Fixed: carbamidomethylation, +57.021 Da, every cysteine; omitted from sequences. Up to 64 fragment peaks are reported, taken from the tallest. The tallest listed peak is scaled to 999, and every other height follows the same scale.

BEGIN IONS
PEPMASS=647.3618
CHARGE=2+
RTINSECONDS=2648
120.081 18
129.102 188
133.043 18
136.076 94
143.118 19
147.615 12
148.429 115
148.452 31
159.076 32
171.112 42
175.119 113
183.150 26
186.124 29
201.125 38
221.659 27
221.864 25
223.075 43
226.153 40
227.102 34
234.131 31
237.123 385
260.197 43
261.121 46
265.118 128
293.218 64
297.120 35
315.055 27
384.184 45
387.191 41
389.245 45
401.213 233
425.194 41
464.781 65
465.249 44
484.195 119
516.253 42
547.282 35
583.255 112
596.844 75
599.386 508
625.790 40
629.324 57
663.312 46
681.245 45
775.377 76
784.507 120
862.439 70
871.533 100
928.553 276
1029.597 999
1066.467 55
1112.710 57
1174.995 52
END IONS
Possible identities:
#1 TYTGSGKPILTR (0.99)
PTMs: none; Monoisotopic mass: 1292.7089 Da; Mass error: +0.2 ppm; Explained intensity: 59%; Backbone bonds with an ion: 8 of 11; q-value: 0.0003; Protein match: Uncharacterized protein (g.35927, A0A1B6EI96); Observed mass: 1292.709 Da; Stretches of unproven order: G6-K7, P8-I9, L10-T11
Fragment matches: 136.08 = Y immonium | 159.08 = internal-TG | 175.12 = y1 | 186.12 = internal-GK | 226.15 = internal-KP | 237.12 = a2 | 265.12 = b2 | 389.25 = y3 | 464.78 = y9(2+) | 596.84 = y11(2+) | 599.39 = y5 | 784.51 = y7 | 871.53 = y8 | 928.55 = y9 | 1029.60 = y10

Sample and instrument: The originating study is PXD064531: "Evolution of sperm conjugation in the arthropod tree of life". Sample details: organism: Cuerna striata; material: spermatostyles (pooled from several males); extract: SDS-PAGE gel slice, in-gel tryptic digest; fraction: gel slice 3. Enzyme: trypsin. Instrument for these spectra: Orbitrap Fusion Lumos.